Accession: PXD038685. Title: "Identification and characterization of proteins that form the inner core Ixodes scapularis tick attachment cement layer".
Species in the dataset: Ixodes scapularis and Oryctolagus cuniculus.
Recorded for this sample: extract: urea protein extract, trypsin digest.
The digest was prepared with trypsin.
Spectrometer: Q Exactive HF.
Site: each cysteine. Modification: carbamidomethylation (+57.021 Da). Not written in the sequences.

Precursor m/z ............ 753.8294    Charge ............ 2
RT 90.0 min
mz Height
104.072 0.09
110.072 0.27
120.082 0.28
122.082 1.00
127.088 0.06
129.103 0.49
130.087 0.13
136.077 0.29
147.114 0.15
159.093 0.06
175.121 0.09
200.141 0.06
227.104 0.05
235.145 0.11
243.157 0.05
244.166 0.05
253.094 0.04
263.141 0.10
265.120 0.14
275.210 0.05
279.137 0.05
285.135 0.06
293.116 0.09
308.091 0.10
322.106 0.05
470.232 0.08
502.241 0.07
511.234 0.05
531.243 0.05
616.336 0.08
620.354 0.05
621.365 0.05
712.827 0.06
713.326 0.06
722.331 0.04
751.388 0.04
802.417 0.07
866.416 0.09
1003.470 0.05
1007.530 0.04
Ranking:
1) EYFHDM[+15.9949]FGM[+15.9949]GIK, uncertain, 60%
2) anything else, uncertain, 40%
Peak labels: 110.072 is H immonium | 120.082 is F immonium | 129.103 is y_1-H2O | 130.087 is y_1-NH3 | 136.077 is Y immonium | 147.114 is y_1 | 265.120 is a_2 | 293.116 is b_2 | 1003.470 is y_9-CH4SO